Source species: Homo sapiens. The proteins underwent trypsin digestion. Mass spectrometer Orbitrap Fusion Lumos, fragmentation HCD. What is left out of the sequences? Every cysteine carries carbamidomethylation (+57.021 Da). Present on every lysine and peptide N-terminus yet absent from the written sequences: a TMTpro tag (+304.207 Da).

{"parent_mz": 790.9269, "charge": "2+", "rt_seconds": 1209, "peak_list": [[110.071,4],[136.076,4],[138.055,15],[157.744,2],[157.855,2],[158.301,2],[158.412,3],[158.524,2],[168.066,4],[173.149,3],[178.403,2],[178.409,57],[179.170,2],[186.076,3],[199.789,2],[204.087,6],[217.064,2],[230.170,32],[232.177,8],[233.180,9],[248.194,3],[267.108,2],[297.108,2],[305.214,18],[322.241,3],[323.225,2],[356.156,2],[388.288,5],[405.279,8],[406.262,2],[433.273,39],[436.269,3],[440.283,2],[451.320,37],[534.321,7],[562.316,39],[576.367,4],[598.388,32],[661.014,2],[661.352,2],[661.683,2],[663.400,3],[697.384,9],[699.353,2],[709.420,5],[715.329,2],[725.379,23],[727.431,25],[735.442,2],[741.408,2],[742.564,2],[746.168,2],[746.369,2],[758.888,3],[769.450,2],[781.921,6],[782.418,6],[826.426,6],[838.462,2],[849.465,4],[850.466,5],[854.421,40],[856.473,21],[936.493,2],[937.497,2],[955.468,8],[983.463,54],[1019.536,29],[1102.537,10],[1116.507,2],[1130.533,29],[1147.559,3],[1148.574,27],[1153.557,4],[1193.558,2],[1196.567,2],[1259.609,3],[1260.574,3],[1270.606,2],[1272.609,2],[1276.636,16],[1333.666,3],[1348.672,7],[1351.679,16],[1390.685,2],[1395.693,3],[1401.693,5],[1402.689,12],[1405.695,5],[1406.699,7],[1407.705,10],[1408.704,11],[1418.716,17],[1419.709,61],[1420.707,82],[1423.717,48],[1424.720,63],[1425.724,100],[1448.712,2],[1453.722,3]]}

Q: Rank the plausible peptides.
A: QEYEEFK (99%)

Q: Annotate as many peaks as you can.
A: y1 at 451.32, y2 at 598.39, y3 at 727.43, y4 at 856.47, y5 at 1019.54, y6 at 1148.57, b1 at 433.27, b2 at 562.32, b3 at 725.38, b4 at 854.42, b5 at 983.46, b6 at 1130.53, y3-18 at 709.42, y4-18 at 838.46, a1 at 405.28, a2 at 534.32, a3 at 697.38, a4 at 826.43, a5 at 955.47, a6 at 1102.54, precursor-18^2 at 781.92, precursor-17^2 at 782.42, imm(Y) at 136.08, intact tag at 305.21

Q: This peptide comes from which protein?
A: Kinesin-like protein KIF15 (KIF15, Q9NS87), residues 600 to 606.

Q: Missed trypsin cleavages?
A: None were missed.

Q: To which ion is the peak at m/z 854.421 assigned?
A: m/z 854.421 represents b4, namely the first 4 residues (QEYE), charge 1+.

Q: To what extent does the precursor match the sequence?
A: Computed m/z 790.9262, giving +0.8 ppm error.